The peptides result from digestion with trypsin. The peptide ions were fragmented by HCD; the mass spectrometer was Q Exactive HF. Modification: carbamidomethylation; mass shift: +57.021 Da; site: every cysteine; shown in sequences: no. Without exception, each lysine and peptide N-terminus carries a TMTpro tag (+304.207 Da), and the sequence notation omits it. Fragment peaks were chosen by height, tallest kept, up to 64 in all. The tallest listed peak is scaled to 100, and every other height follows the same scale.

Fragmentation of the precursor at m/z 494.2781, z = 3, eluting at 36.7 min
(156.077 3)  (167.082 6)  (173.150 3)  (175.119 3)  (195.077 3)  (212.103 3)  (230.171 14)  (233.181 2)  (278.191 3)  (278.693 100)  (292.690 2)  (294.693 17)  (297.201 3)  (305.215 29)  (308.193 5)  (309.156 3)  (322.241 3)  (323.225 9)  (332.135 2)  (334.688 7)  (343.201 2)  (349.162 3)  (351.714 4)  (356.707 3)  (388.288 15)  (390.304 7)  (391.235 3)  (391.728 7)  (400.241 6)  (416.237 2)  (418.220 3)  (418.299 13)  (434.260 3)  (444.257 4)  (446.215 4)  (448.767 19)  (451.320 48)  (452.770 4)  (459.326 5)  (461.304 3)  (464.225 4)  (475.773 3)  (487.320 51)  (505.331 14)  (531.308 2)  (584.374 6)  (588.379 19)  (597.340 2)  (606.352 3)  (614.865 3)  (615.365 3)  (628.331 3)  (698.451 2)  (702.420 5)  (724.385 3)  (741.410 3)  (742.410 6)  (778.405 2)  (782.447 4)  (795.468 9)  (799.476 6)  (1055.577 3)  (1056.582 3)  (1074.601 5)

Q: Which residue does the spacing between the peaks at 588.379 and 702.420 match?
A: It works out to 114.041, which fits asparagine (N) (residue mass 114.043).

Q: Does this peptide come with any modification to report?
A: The answer is yes: phosphorylation on S2.

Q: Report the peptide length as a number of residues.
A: 7 residues long.

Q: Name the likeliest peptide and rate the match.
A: LS(ph)PPNHK 99%

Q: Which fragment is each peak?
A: {"212.103": "int. PN", "294.693": "y2++", "305.215": "cleaved tag", "309.156": "int. PPN", "343.201": "y3-NH3++", "349.162": "int. PNH", "351.714": "y3++", "390.304": "a1+", "391.728": "y4-NH3++", "400.241": "y4++", "418.299": "b1+", "446.215": "int. PPNH", "448.767": "y5++", "451.320": "y1+", "487.320": "b2-H3PO4+", "584.374": "b3-H3PO4+", "588.379": "y2+", "702.420": "y3+", "782.447": "y4-NH3+", "795.468": "b5-H3PO4+", "799.476": "y4+"}

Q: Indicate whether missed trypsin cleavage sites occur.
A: No missed cleavages.

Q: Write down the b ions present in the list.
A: b1.